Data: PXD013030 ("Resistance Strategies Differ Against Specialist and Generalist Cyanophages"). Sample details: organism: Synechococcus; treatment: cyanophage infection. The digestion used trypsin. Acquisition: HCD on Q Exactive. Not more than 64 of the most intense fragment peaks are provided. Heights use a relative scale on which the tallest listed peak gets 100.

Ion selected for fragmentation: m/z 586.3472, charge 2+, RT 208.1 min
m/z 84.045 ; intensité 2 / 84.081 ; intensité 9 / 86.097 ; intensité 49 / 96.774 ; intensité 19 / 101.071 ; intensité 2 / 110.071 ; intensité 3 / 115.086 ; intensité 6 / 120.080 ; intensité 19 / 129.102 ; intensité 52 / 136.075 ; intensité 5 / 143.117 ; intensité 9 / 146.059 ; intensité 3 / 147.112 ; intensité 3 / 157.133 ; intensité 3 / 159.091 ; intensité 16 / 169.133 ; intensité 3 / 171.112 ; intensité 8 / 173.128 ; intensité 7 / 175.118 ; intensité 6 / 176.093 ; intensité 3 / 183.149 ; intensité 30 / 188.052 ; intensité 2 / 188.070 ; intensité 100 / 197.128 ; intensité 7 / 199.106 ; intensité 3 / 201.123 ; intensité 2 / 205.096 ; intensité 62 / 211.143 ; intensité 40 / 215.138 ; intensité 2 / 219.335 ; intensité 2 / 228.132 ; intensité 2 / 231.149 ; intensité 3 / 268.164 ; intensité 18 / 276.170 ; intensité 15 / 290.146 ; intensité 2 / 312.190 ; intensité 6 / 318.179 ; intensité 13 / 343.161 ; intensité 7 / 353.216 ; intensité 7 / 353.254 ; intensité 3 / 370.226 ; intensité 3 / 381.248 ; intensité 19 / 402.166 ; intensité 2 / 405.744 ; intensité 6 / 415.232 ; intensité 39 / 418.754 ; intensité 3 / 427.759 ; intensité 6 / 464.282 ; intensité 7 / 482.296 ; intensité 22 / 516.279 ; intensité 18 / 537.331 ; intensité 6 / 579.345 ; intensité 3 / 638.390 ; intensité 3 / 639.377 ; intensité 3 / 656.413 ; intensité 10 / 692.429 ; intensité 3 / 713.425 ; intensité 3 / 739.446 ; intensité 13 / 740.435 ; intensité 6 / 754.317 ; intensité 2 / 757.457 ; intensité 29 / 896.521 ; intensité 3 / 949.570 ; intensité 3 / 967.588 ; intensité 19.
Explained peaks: y1 at 205.096 | L/I immonium at 86.097 | PL internal at 211.143 | y3 at 415.232 | PL-CO internal at 183.149 | b7 at 757.457 | PVALT internal at 482.296 | F immonium at 120.080 | PVAL internal at 381.248 | b9 at 967.588 | PVA internal at 268.164 | y4 at 516.279 | W immonium at 159.091 | b2 at 276.170 | b7-H2O at 739.446 | y2 at 318.179 | b6 at 656.413 | K-NH3 immonium at 84.081 | VA-CO internal at 143.117 | VA internal at 171.112 | PV internal at 197.128 | b7-NH3 at 740.435 | LTP internal at 312.190 | b8++ at 427.759 | b8-H2O++ at 418.754 | b6-NH3 at 639.377 | TP internal at 199.106 | PVALTP internal at 579.345 | b7-H2O++ at 370.226 | PV-CO internal at 169.133 | y8 at 896.521 | LT internal at 215.138
Candidate peptides: {"FKPVALTPLW": "98%"}
Elemental formula: C60H90N12O12; Theoretical neutral mass: 1170.6801 Da; Share of listed intensity explained: 64%; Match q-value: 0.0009; Residues the ladder does not order: F1-K2, P3-L6